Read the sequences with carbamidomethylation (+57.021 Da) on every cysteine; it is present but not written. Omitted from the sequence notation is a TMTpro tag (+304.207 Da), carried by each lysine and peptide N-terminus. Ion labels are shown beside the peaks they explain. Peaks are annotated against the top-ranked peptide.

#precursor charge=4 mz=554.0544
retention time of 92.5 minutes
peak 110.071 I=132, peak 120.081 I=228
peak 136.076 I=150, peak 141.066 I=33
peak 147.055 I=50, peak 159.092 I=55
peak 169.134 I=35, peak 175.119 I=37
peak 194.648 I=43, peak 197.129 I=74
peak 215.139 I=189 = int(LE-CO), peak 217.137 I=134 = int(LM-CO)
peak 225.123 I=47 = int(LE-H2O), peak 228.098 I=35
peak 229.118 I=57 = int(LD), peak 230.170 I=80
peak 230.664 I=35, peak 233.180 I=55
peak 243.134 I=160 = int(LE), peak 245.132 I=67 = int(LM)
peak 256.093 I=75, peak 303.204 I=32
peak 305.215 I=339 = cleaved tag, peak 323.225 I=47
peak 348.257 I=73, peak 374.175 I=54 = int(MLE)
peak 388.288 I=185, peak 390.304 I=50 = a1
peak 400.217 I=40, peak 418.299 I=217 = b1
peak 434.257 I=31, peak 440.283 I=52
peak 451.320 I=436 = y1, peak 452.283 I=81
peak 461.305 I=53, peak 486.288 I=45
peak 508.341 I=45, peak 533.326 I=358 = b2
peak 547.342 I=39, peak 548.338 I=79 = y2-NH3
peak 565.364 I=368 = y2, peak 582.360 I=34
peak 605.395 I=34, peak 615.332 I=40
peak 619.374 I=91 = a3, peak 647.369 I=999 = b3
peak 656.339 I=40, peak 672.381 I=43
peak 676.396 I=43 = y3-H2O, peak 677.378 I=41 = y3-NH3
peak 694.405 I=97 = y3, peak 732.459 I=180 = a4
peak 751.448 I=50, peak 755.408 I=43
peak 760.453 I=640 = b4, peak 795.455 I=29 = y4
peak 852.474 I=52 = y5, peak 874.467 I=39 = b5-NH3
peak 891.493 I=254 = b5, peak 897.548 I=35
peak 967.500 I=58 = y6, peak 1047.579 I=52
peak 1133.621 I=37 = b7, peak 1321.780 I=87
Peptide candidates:
- LDNLMLELDGTENK: very strong, 99%
Modifications: only the fixed ones
Formula: C83[13C]14H163N19[15N]4O32S
Theoretical neutral mass: 2212.1906 Da
Precursor error: -1.0 ppm
Bond coverage: 12 of 13
Source protein: Gamma-enolase (Eno2, P07323)
Observed mass: 2212.188 Da

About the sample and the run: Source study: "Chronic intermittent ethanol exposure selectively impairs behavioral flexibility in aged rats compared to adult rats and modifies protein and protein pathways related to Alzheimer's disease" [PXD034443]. Sample source (organism): Rattus norvegicus. Experimental condition: material: hippocampus; time: aged (70 weeks old at start); tmt mix: ethanol gavage and water gavage rats; fraction: 1. Protein cleavage by trypsin. Instrument: Q Exactive HF.